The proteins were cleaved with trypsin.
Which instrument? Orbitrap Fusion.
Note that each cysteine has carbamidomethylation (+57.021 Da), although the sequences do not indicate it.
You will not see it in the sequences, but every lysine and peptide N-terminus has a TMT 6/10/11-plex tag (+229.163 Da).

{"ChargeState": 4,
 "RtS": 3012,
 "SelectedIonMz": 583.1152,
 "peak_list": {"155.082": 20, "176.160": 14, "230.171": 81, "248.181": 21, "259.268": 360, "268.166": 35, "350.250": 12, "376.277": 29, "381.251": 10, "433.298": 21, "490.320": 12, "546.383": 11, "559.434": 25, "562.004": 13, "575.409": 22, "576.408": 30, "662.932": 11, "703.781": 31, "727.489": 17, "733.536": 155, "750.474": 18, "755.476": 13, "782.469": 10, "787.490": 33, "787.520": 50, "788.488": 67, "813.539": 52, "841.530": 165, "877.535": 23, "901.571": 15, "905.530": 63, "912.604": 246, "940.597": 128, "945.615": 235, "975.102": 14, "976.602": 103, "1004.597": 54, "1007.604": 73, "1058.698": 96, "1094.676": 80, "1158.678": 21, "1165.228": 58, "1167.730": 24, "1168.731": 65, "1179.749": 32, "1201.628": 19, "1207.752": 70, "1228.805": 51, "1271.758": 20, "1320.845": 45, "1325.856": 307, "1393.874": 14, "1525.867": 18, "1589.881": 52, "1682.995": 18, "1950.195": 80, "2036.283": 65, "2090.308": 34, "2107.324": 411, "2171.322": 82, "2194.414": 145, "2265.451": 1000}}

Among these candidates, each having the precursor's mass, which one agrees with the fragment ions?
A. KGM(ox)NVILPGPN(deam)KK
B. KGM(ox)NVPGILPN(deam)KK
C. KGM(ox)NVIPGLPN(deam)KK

Candidate B: KGM(ox)NVPGILPN(deam)KK. Counting the matched b and y ions gives 6 for A, 10 for B and 8 for C.

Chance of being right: 0.98
Matched peaks:
230.17 → whole tag
268.17 → int(PGI)
376.28 → y1
381.25 → int(PGIL)
559.43 → a1
727.49 → b3-CH4SO
733.54 → y2
841.53 → b4-CH4SO
877.54 → a4
905.53 → b4
940.60 → b5-CH4SO
945.62 → y4
976.60 → a5
1004.60 → b5
1058.70 → y5
1094.68 → b7-CH4SO
1158.68 → b7
1165.23 → precursor^2
1207.75 → b8-CH4SO
1228.81 → y7
1271.76 → b8
1320.85 → b9-CH4SO
1325.86 → y8